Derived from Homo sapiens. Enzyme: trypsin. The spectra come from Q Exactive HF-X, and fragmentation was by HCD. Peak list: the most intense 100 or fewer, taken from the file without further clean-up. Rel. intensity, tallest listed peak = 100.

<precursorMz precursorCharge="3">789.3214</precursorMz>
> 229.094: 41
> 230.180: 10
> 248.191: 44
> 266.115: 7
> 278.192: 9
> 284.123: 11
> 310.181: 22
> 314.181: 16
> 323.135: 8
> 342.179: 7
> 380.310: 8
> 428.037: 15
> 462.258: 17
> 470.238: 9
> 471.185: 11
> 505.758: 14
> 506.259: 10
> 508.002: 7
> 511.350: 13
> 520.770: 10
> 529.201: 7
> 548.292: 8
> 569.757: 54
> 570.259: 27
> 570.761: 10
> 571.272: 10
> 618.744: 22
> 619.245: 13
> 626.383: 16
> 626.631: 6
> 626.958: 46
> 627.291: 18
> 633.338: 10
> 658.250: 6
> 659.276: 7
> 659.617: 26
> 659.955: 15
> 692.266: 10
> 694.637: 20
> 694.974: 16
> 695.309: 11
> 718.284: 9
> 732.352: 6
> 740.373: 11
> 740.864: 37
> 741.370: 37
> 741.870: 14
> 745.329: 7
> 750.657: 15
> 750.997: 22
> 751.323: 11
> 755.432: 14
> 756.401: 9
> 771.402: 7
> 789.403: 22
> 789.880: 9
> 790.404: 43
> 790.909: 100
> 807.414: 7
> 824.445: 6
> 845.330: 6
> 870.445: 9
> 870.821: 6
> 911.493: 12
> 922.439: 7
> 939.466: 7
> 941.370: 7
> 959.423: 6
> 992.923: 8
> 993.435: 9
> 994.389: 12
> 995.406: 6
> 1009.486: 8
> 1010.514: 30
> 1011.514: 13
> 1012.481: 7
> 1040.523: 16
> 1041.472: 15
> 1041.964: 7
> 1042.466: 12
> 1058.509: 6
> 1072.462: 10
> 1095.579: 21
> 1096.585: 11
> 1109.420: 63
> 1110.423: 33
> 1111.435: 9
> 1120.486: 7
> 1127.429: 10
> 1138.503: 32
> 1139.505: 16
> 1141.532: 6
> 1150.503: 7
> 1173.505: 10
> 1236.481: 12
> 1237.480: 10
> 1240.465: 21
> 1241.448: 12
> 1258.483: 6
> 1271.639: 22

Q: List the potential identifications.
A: EGPGEEHFEDMAS[Phospho]DEDMK[Label:2H(4)]PK[Label:2H(4)] (high, 99%)

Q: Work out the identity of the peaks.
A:
ion	m/z
y2-H2O	230.18
y2	248.19
b3-H2O	266.12
b3	284.12
b4-H2O	323.14
y3	380.31
y8-H3PO4++	470.24
y9-H3PO4++	505.76
y9-H3PO4++ 13C	506.26
y4	511.35
int HFED	529.20
y10-H3PO4++	571.27
y5	626.38
b7-H2O	718.28
y6	755.43
y7	870.45
y8-H3PO4	939.47
y17-H3PO4++	992.92
b9-H2O	994.39
y9-H3PO4	1010.51
y9-H3PO4 13C	1011.51
y18-H3PO4++	1041.47
b10-H2O	1109.42
b10-H2O 13C	1110.42
b10-H2O 13C2	1111.44
b10	1127.43
y10-H3PO4	1141.53
b11-H2O	1240.47
b11	1258.48

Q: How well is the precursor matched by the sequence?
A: The computed m/z is 789.3195; the error is therefore +2.4 ppm.

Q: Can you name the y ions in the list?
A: y2, y3, y4, y5, y6 and y7.

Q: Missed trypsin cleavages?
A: No site was missed.

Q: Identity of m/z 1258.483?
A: Peak at m/z 1258.483, assigned b11: the first 11 residues (EGPGEEHFEDM), charge 1+.